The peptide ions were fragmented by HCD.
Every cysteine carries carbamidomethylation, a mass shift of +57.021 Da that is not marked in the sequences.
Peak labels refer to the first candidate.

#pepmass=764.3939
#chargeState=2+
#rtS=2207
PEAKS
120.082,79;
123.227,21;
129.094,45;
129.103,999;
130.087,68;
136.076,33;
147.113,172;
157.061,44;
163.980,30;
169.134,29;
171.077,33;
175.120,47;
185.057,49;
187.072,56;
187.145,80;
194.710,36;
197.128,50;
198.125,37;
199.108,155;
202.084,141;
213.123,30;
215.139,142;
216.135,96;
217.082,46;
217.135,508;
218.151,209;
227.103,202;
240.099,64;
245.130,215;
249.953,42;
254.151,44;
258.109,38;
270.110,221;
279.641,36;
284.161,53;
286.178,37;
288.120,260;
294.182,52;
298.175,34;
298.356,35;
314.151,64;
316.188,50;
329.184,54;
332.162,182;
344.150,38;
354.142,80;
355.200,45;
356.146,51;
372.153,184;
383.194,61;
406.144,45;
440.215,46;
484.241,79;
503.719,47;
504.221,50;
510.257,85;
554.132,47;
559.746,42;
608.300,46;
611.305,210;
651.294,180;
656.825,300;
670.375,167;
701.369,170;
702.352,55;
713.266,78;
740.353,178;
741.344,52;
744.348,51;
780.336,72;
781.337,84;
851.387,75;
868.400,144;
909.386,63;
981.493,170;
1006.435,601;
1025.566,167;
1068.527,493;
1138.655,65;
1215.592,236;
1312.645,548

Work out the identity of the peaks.
y1 at 147.11 | y2 at 218.15 | y4 at 510.26 | y5 at 611.31 | y6 at 740.35 | y7 at 868.40 | y8 at 981.49 | y9 at 1068.53 | y10 at 1215.59 | y10++ at 608.30 | y11 at 1312.65 | y11++ at 656.83 | b2 at 216.14 | y1-H2O at 129.10 | y1-NH3 at 130.09 | y3-H2O at 329.18 | y7-NH3 at 851.39 | b2-H2O at 198.13 | b2-NH3 at 199.11 | int. PFS-H2O at 314.15 | int. PFS at 332.16 | int. PFSLQE at 702.35 | imm. F at 120.08 | imm. Y at 136.08

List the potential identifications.
SKPFSLQETYEAK
Conf.: 99%
Lower-ranked matches: none